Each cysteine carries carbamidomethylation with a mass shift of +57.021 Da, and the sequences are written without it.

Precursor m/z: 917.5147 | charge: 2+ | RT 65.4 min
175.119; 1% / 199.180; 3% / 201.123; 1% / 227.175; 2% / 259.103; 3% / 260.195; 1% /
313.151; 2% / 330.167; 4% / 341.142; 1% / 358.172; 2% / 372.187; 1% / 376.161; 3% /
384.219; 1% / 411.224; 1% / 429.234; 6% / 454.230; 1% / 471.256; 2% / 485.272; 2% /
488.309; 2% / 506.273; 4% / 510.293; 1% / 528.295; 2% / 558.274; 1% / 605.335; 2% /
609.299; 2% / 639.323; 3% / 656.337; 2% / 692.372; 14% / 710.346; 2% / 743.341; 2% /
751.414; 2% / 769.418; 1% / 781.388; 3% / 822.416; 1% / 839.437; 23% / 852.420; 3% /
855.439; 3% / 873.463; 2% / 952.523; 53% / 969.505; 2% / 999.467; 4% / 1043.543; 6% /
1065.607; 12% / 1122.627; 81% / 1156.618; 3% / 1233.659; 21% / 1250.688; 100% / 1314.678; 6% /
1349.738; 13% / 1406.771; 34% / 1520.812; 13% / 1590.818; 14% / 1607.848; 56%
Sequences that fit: {"IISNGVQGILFSVLW(diox)R": "probable, 90%"}
PTMs: dioxidation on W15
Molecular formula: C85H136N22O23
Theoretical neutral mass: 1833.0149 Da
Explained intensity: 88%
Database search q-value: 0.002
Observed mass: 1833.015 Da
Order taken from the database: L14-W15
Fragment matches: 1250.688 y10 | 1122.627 y9 | 1607.848 y14 | 952.523 y7 | 1406.771 y12 | 839.437 y6 | 1233.659 y10-NH3 | 1590.818 y14-NH3 | 692.372 y5 | 1349.738 y11 | 1520.812 y13 | 1065.607 y8 | 506.273 y3 | 376.161 y2-NH3 | 199.180 a2 | 259.103 int SNG | 751.414 b8-H2O | 358.172 int SNGV | 605.335 y4 | 485.272 b5 | 227.175 b2 | 822.416 y6-NH3 | 411.224 b4-NH3 | 372.187 int ISNG | 769.418 b8 | 201.123 int IS | 175.119 y1

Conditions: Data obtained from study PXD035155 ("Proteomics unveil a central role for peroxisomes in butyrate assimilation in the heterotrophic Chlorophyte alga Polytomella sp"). The sample was prepared from Polytomella sp. SAG 198.80. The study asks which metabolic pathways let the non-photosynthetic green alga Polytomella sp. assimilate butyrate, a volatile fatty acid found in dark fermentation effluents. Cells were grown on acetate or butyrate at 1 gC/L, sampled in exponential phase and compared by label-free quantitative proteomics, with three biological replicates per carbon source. Sample details: strain: SAG 198.80; material: cells; medium: HBP medium with butyrate (1 gC/L); time: exponential growth phase. The enzyme used for digestion was trypsin. Acquisition instrument: Q Exactive HF.